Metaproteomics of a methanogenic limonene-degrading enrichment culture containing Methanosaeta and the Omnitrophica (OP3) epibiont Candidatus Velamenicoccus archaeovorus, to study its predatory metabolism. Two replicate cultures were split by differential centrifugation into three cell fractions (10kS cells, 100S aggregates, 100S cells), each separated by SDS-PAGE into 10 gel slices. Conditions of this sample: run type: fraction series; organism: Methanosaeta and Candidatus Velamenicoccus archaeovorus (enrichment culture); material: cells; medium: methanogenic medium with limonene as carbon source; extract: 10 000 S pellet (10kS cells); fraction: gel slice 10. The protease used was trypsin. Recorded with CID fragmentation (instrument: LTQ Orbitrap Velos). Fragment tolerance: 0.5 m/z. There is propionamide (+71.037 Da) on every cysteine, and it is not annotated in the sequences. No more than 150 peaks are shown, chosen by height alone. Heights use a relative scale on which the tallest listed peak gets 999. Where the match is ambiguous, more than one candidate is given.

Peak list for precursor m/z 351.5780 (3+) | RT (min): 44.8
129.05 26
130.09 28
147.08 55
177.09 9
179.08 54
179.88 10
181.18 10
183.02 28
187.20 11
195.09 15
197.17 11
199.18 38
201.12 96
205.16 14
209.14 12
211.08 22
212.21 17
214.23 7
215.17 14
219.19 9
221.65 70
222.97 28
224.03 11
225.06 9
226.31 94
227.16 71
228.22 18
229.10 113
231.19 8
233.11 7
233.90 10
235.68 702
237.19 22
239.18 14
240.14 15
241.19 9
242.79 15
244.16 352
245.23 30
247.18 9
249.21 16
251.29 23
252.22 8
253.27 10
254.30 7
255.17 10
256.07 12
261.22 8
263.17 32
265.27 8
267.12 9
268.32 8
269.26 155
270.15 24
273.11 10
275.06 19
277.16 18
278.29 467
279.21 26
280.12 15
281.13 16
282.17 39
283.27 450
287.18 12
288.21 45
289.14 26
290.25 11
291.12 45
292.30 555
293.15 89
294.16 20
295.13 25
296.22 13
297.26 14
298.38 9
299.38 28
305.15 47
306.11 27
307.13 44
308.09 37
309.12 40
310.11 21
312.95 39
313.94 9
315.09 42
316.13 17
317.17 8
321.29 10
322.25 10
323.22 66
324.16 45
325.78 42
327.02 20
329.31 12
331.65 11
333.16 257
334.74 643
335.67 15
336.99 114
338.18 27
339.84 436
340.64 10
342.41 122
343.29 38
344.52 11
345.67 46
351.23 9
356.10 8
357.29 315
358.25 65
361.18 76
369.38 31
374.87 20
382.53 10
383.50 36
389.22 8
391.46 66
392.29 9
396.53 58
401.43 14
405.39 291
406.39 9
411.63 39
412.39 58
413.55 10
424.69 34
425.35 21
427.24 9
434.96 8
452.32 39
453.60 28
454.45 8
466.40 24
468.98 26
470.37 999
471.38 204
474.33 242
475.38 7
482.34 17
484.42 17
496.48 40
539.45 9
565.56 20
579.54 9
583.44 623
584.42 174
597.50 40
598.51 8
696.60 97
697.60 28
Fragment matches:
- y1, 147.08
- y2, 244.16
- y3, 357.29
- b3, 369.38
- b6, 696.60
- b7++, 405.39
- b6-H2O++, 339.84
- y4++ or b4++, 235.68
- y5++ or b5++, 292.30
- y5 or b5, 583.44
- y3 M+1, 358.25
- b6 M+1, 697.60
Best match: LRVTLLLPK 0.85; something else 0.15
Mods: none
Formula: C50H93N13O11
Monoisotopic mass: 1051.7118 Da
Share of listed intensity explained: 34%
Measured neutral mass: 1051.712 Da
Residues whose order the peaks leave open: L1-V3, T4-L6